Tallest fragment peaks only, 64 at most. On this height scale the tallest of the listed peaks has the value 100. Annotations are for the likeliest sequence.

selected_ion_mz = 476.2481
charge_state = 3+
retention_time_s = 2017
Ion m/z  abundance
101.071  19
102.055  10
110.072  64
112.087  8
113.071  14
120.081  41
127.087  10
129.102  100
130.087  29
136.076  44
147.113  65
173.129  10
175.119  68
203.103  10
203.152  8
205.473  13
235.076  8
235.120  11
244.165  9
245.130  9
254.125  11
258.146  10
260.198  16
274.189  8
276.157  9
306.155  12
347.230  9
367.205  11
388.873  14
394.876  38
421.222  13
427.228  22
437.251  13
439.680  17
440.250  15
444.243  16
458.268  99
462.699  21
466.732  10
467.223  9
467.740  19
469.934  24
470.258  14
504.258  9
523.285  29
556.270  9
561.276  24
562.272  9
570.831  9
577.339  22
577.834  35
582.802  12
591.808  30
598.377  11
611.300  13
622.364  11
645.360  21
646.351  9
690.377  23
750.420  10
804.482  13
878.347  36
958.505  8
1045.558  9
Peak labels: 175.119: y1+ | 110.072: Imm-H | 136.076: Imm-Y | 120.081: Imm-F | 394.876: y9+++ | 591.808: y9++ | 523.285: y8++ | 427.228: y10+++ | 101.071: Imm-Q | 444.243: y6++ | 437.251: y3+ | 582.802: y9-H2O++ | 622.364: y4+ | 367.205: y5-NH3++ | 750.420: y5+ | 1045.558: y8+ | 245.130: b2+ | 958.505: y7+ | 112.087: Imm-R-NH3 | 274.189: y2+
Proposed peptide: FPHSAHQK[+57.0215]YVR (fairly high)
Mods: carbamidomethylation on K8; Formula: C65H95N21O16; Calculated monoisotopic mass: 1425.7266 Da; Precursor error: -2.9 ppm; Explained intensity: 35%; From protein: Large ribosomal subunit protein eL14 (RPL14, P50914); Precursor neutral mass: 1425.722 Da; Order not fixed by the main ion series: none

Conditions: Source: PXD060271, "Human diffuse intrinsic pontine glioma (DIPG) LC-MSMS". Origin (species): Homo sapiens. The sample was digested using trypsin. These are HCD spectra acquired on Q Exactive HF.